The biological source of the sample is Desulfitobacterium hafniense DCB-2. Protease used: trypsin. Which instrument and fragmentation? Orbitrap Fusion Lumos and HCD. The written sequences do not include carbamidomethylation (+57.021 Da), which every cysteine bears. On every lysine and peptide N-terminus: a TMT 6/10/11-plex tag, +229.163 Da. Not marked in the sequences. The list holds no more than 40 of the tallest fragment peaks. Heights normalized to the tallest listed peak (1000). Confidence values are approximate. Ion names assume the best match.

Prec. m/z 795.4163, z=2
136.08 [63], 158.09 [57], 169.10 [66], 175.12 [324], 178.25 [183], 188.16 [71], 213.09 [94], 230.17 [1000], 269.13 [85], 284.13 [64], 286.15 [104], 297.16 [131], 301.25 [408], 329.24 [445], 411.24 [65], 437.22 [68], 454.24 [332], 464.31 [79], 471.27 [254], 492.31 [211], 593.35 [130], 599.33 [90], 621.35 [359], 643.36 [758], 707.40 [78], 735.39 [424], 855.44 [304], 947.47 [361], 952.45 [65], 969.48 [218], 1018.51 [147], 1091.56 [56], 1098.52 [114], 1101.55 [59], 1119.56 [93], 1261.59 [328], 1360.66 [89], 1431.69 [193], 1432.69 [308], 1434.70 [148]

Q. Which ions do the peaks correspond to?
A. 175.12 (y1+ +R), 471.27 (y4+ +PAQ), 643.36 (y6+ +AT), 855.44 (y8+ +PD), 969.48 (y9+ +N), 1098.52 (y10+ +E), 1261.59 (y11+ +Y), 329.24 (b1+ +V), 492.31 (b2+ +Y), 621.35 (b3+ +E), 735.39 (b4+ +N), 947.47 (b6+ +PD), 1018.51 (b7+ +A), 1119.56 (b8+ +T), 158.09 (y1-NH3+), 286.15 (y2-NH3+), 454.24 (y4-NH3+), 952.45 (y9-NH3+), 1101.55 (b8-H2O+), 301.25 (a1+), 464.31 (a2+), 593.35 (a3+), 707.40 (a4+), 1091.56 (a8+), 169.10 (int. PA), 213.09 (int. PD), 284.13 (int. PDA), 297.16 (int. PAQ), 136.08 (imm Y), 230.17 (whole tag)

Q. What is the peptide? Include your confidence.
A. VYENPDATPAQR (99%)